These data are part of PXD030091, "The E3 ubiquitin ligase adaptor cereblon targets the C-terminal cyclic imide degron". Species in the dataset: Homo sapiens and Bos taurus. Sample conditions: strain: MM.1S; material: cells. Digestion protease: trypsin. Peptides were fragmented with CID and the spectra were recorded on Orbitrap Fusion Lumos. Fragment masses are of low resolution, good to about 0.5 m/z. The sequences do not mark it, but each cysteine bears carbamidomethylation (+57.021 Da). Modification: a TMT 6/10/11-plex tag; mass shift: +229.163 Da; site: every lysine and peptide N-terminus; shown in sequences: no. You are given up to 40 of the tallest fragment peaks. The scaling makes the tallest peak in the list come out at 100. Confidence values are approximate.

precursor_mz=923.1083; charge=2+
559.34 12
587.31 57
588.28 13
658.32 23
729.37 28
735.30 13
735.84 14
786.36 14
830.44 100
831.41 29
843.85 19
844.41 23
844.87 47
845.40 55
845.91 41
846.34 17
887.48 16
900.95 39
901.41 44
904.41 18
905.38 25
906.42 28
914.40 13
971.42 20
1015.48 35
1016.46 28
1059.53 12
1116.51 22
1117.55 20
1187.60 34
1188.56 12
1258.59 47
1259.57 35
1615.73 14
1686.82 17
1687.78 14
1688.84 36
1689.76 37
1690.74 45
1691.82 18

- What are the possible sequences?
    KAAGGATPKK (confident, 99%)

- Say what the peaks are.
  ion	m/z
a_1	559.34
b_1	587.31
b_1 isotope	588.28
b_2	658.32
b_3	729.37
b_9^2+	735.30
b_4	786.36
y_3	830.44
y_3 isotope	831.41
b_6	914.40
b_7	1015.48
b_7 isotope	1016.46
y_6	1059.53
y_7	1116.51
y_8	1187.60
y_8 isotope	1188.56
y_9	1258.59
y_9 isotope	1259.57

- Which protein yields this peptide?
  Histone H1.2 (H1-2, P16403, Homo sapiens), residues 140 to 149.

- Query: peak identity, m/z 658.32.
  m/z 658.32 is identified as b_2, representing the first 2 residues (KA), charge 1+.

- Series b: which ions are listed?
  b1, b2, b3, b4, b6, b7 and b9.